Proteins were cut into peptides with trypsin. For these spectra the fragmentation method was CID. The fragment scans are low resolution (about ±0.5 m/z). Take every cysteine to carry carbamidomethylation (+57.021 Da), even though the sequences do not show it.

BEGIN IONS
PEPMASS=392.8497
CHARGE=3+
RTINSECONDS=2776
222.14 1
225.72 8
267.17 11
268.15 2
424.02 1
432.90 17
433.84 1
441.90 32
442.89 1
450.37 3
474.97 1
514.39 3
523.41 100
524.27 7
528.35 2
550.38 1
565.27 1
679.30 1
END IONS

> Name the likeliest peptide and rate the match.
MYETSDFRK
Est. probability: 0.99
Close rivals: none

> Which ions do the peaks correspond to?
  225.72 y3^2
  267.17 a2
  432.90 y7-18^2
  441.90 y7^2
  450.37 y3
  514.39 y8-18^2
  523.41 y8^2
  565.27 y4

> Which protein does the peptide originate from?
Elongation factor P (efp, Q6MKB4, Bdellovibrio bacteriovorus), residues 1 to 9.